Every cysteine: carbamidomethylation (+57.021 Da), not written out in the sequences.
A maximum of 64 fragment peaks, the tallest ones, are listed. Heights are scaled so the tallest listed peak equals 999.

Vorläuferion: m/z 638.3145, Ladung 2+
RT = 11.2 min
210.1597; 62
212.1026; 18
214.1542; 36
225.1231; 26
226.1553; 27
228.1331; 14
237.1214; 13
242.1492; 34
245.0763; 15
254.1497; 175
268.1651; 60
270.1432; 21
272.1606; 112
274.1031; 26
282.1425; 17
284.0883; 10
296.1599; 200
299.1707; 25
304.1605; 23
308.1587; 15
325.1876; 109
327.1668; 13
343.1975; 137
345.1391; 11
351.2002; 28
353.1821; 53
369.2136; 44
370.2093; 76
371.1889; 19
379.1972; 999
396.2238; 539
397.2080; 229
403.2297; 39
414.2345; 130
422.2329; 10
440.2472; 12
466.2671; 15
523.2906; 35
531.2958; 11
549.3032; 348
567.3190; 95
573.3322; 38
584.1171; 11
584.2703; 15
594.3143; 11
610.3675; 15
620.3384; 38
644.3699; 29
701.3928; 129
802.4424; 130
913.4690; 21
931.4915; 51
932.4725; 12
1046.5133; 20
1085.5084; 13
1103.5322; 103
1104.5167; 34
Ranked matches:
  ATGDETGAK[Acetyl]VER (confidence 0.90)
PTMs: acetylation on K9 | Elemental formula: C51H86N16O22 | Explained intensity: 14% | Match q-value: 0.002 | Protein match: Small ribosomal subunit protein eS1 (RPS3A, P61247) | Position in protein: 241-252 | Organism: Homo sapiens | Order not fixed by the main ion series: A1-T2, E11-R12
Assigned peaks: y2 at 304.16 | y3 at 403.23 | y4 at 573.33 | y5 at 644.37 | y6 at 701.39 | y6++ at 351.20 | y7 at 802.44 | y8 at 931.49 | y9 at 1046.51 | y10 at 1103.53 | b4 at 345.14 | y8-H2O at 913.47 | y10-H2O at 1085.51 | b3-H2O at 212.10

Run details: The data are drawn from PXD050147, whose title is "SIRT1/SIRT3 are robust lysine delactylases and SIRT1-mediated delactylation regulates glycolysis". Species of origin: Homo sapiens. Recorded for this sample: strain: HepG2; material: cells; health: hepatoblastoma; genotype: wild type; extract: lysine acetylation peptide enrichment (pan anti-Kac). Proteolysis: trypsin. MS/MS on Q Exactive HF, fragmentation by HCD.